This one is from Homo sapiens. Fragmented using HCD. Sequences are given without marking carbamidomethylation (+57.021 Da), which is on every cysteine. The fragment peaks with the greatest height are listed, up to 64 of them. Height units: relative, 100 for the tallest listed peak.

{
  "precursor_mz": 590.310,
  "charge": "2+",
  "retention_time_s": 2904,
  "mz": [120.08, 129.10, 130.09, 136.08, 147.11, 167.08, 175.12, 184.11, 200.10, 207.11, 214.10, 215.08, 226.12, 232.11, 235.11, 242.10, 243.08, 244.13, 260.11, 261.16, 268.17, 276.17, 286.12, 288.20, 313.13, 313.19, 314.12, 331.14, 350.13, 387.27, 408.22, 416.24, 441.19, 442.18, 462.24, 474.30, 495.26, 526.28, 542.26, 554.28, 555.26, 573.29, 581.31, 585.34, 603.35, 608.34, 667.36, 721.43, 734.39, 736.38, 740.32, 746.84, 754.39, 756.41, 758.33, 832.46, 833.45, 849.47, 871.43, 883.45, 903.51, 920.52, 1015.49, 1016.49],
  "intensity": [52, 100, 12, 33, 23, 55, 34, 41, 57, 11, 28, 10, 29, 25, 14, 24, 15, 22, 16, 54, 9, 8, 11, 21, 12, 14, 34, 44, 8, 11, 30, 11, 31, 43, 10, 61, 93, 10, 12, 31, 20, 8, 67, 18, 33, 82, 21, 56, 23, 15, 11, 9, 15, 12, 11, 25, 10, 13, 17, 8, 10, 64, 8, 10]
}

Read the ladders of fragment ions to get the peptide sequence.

The precursor at m/z 590.310, charge 2+, has a neutral mass of 1178.605 Da.

y series, read from the C-terminus, starting from water plus a proton (19.018):
y1 147.11: +128.09 = K
y2 261.16: +114.05 = N
y3 408.22: +147.06 = F
y4 495.26: +87.04 = S
y5 608.34: +113.08 = L/I
y6 721.43: +113.09 = L/I
y8 920.52: +199.09 = a gap that could be A + Q
Step from the final y ion to the whole peptide (MH+): 259.09 = a gap that could be C(+57.02) + V, or M + Q

Stepping through the b ions from the N-terminus, beginning from a proton (1.007):
b2 260.11: +259.10 = a gap that could be C(+57.02) + V, or M + Q
b3 331.14: +71.03 = A

The complement of y 721.43 lies 128.05 from b 331.14: Q

Reading, N- to C-terminus: <gap 259.10>AQLLSFNK (unresolved stretches are given as masses). Mass does not tell L from I, so L stands for either.

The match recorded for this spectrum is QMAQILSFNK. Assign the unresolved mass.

Gap 259.10 -> QM (259.099)
Peptide mass: 1178.612 Da (calculated).

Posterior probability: 0.90
Marked peaks: imm F (120.08), y1-H2O (129.10), y1-NH3 (130.09), y1 (147.11), int(AQ) (200.10), int(SF-CO) (207.11), a2 (232.11), int(SF) (235.11), b2-H2O (242.10), b2-NH3 (243.08), y2-NH3 (244.13), b2 (260.11), y2 (261.16), b3-H2O (313.13), int(AQI) (313.19), b3-NH3 (314.12), b3 (331.14), y3 (408.22), y7-H2O^2+ (416.24), b4-H2O (441.19), b4-NH3 (442.18), y4 (495.26), y9^2+ (526.28), b5-H2O (554.28), b5-NH3 (555.26), precursor-H2O^2+ (581.31), y5 (608.34), b6-H2O (667.36), y6 (721.43), b7-H2O (754.39), y7-NH3 (832.46), y8 (920.52), b9-NH3 (1016.49)